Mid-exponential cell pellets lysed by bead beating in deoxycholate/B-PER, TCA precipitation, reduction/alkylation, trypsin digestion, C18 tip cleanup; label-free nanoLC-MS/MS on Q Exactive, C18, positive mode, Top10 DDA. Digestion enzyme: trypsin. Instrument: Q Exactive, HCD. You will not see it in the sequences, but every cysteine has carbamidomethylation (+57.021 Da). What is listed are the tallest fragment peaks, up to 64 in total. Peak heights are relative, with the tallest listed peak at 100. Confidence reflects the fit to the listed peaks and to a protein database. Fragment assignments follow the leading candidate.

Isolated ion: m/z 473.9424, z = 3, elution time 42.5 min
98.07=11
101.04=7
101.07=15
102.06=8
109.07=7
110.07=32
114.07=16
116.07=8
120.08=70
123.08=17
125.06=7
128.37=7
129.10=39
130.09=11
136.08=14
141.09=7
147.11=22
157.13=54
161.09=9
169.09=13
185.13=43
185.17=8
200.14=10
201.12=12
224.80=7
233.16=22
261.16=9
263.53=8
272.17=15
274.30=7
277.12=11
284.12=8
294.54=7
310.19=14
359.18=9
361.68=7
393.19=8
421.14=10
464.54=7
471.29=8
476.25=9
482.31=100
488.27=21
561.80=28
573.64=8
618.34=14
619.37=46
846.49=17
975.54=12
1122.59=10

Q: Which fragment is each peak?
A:
mz,ion
272.17,y2 +PR
482.31,y4 +PI
619.37,y5 +H
310.19,y5++
846.49,y7 +NI
975.54,y8 +E
488.27,y8++
1122.59,y9 +F
561.80,y9++
618.34,y10++ +L
185.13,b2 +LA
157.13,a2
233.16,int. LF-CO
261.16,int. LF
277.12,int. FE
102.06,imm E
110.07,imm H
120.08,imm F

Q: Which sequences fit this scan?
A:
#1 LALFENIHPIPR	firm, 99%

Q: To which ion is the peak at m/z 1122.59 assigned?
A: The ion observed at m/z 1122.59 is y9. It represents the last 9 residues (FENIHPIPR), charge 1+.

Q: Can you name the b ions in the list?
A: b2.

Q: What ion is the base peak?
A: Peak at m/z 482.31, assigned y4: the last 4 residues (PIPR), charge 1+.

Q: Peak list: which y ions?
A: y2, y4, y5, y7, y8, y9 and y10.